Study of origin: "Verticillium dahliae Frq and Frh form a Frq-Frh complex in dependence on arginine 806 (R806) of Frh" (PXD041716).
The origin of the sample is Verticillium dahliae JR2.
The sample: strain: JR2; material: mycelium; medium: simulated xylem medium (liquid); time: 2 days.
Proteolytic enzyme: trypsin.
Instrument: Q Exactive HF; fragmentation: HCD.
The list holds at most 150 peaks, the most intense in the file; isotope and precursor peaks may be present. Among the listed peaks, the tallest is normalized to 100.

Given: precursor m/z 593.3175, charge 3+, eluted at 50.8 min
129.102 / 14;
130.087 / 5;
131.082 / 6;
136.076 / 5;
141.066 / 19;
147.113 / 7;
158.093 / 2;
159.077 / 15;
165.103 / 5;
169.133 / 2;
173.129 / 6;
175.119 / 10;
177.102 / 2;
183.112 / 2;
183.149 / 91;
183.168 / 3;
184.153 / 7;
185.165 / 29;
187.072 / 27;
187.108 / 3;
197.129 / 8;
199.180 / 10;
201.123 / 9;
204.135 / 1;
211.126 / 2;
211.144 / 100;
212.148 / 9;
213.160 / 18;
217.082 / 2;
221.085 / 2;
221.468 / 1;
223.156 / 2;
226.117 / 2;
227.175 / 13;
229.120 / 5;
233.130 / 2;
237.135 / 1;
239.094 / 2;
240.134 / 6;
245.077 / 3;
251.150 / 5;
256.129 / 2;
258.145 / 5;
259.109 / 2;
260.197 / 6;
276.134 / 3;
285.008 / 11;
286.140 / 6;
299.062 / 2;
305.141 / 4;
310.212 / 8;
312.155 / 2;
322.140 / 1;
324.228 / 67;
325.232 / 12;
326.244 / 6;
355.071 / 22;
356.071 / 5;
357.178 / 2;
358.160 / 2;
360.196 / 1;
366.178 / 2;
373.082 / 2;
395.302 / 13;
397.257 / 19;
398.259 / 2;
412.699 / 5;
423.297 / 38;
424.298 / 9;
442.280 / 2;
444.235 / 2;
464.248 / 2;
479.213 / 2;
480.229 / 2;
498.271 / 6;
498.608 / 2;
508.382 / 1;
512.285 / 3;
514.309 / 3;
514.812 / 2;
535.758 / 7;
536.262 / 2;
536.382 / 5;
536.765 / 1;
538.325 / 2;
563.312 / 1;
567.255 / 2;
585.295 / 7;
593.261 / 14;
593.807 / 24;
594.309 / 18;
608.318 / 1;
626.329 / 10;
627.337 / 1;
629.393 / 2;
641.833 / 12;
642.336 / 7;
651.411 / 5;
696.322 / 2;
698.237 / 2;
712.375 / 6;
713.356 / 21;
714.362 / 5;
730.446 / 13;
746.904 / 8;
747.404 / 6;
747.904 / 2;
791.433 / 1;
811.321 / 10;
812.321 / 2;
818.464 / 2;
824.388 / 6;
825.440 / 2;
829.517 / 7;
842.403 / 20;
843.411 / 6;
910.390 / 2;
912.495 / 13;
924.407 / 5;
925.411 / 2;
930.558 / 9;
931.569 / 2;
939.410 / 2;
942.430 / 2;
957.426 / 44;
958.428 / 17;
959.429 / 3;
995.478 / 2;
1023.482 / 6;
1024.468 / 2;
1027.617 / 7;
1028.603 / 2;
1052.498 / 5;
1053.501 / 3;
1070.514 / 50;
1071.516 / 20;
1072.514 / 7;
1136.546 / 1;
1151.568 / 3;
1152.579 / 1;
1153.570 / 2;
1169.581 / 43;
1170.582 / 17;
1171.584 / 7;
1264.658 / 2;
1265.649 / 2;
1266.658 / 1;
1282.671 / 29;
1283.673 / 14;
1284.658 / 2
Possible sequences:
1) ADVPIIVIDESNDHLK (99%)
Modified residues: none
Chemical formula: C78H128N20O27
Mass error: +2.7 ppm
Backbone bonds with an ion: 13 of 15
Observed mass: 1776.931 Da
Order not shown by the fragments: A1-D2, P4-I5
Marked peaks:
mz,ion
129.102,y1-H2O
130.087,y1-NH3
147.113,y1
159.077,a2
187.072,b2
258.145,a3
260.197,y2
286.140,b3
310.212,internal-VPI
312.155,internal-DVP
324.228,internal-PII
325.232,internal-PII isotope
326.244,internal-IIV
358.160,internal-IDE
366.178,internal-DHL
397.257,y3
398.259,y3 isotope
412.699,y7-H2O^2
423.297,internal-VPII
424.298,internal-VPII isotope
479.213,y8^2
498.271,y13^3
498.608,y13^3 isotope
512.285,y4
535.758,y9^2
536.262,y9^2 isotope
536.382,internal-PIIVI
536.765,y9^2 2nd isotope
585.295,y10^2
608.318,y5-H2O
626.329,y5
627.337,y5 isotope
641.833,y11^2
642.336,y11^2 isotope
651.411,internal-PIIVID
713.356,y6
714.362,y6 isotope
746.904,y13^2
747.404,y13^2 isotope
747.904,y13^2 2nd isotope
824.388,y7-H2O
842.403,y7
843.411,y7 isotope
939.410,y8-H2O
957.426,y8
958.428,y8 isotope
959.429,y8 2nd isotope
1052.498,y9-H2O
1053.501,y9-H2O isotope
1070.514,y9
1071.516,y9 isotope
1072.514,y9 2nd isotope
1151.568,y10-H2O
1152.579,y10-H2O isotope
1169.581,y10
1170.582,y10 isotope
1171.584,y10 2nd isotope
1264.658,y11-H2O
1282.671,y11
1283.673,y11 isotope